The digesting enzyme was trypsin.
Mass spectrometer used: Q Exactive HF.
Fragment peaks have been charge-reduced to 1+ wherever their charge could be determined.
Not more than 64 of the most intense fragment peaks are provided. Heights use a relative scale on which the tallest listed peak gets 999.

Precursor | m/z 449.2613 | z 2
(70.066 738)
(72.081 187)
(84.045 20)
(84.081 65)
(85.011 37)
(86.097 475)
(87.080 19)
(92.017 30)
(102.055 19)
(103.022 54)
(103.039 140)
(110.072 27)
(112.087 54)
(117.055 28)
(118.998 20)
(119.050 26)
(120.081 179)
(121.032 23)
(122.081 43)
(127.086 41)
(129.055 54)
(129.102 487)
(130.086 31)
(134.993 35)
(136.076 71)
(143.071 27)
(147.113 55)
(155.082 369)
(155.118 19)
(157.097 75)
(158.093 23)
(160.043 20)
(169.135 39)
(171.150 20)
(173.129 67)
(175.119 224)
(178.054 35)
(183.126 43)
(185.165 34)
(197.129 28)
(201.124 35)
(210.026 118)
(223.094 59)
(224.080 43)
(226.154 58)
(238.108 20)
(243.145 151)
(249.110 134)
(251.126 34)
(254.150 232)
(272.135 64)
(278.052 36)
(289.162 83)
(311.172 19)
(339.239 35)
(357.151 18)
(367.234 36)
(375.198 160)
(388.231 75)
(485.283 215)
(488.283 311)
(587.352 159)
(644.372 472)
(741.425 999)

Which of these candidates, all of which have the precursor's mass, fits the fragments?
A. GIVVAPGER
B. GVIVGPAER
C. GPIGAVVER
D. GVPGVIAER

Option D: GVPGVIAER.

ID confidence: 99%
Peak annotations: 70.066 is imm. P; 72.081 is imm. V; 84.045 is imm. E-18; 86.097 is imm. L/I; 102.055 is imm. E; 112.087 is imm. R-17; 127.086 is internal-PG-28; 129.102 is a2; 155.082 is internal-PG; 157.097 is b2; 158.093 is y1-17; 169.135 is internal-VP-28; 175.119 is y1; 197.129 is internal-VP; 226.154 is a3; 254.150 is b3; 311.172 is b4; 367.234 is internal-PGVI; 375.198 is y3; 488.283 is y4; 587.352 is y5; 644.372 is y6; 741.425 is y7